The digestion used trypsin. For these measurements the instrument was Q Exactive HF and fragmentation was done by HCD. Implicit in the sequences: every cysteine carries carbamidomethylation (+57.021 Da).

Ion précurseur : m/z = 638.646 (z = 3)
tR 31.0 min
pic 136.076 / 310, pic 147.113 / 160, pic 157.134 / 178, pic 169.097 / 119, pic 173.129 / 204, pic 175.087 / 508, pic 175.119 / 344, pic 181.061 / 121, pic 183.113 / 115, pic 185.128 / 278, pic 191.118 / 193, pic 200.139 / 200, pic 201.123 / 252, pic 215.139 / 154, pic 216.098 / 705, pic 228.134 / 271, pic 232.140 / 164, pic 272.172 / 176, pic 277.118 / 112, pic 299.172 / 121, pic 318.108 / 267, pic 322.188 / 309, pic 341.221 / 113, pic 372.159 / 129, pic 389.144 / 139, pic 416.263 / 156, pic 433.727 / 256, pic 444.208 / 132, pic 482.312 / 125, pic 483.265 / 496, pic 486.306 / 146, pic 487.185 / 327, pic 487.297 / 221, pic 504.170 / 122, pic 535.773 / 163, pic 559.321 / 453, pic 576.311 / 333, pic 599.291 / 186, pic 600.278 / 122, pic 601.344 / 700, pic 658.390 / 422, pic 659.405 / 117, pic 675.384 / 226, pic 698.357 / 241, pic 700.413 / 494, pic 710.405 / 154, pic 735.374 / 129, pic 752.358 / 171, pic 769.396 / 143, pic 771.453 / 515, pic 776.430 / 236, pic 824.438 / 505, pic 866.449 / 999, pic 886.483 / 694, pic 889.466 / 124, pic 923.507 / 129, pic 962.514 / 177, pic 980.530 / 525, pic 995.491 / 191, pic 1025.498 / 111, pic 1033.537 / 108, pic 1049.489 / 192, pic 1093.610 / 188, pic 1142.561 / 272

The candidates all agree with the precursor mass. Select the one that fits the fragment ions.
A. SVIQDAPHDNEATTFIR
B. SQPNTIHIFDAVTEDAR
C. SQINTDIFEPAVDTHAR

C: SQINTDIFEPAVDTHAR.

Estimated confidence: strong, 90%
Ions assigned: y1 175.12 | y5 599.29 | y6 698.36 | y7 769.40 | y8 866.45 | y8 2+ 433.73 | y9 995.49 | y10 1142.56 | b2 216.10 | int INTD 444.21